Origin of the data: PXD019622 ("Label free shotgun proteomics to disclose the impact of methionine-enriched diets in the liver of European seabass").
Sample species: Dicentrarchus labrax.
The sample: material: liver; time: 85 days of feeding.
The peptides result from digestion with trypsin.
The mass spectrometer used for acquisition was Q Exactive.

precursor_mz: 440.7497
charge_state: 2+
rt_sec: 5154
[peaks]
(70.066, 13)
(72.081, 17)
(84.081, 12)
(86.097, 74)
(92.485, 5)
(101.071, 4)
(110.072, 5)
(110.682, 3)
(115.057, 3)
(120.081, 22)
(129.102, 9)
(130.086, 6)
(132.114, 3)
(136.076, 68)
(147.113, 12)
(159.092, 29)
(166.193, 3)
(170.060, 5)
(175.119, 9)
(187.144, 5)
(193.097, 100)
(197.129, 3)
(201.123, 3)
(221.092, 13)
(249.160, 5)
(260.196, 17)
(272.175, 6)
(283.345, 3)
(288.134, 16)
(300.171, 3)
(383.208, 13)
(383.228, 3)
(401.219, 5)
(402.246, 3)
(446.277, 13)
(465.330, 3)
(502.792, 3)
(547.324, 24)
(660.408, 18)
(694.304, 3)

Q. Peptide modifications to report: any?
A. No modification to report.

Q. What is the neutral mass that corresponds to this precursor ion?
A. Taking the proton mass 1.00728 off the m/z and then multiplying by 2 gives 879.485 Da.

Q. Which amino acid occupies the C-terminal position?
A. That is lysine (K).

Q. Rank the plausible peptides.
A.
1. GYITWLK (prob. 0.99)

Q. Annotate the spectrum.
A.
* 147.11 = y1
* 260.20 = y2
* 446.28 = y3
* 547.32 = y4
* 660.41 = y5
* 221.09 = b2
* 129.10 = y1-18
* 130.09 = y1-17
* 193.10 = a2
* 272.18 = int. WL-28
* 288.13 = int. TW
* 300.17 = int. WL
* 383.21 = int. ITW-18
* 401.22 = int. ITW
* 84.08 = immonium K-17
* 86.10 = immonium L/I
* 136.08 = immonium Y
* 159.09 = immonium W

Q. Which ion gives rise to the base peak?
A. m/z 193.097: a2, the first 2 residues (GY), charge 1+, minus CO.

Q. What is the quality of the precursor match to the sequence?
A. Computed m/z 440.7500, giving -0.7 ppm error.

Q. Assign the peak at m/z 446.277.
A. Peak at m/z 446.277, assigned y3: the last 3 residues (WLK), charge 1+.

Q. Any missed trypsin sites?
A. No missed sites.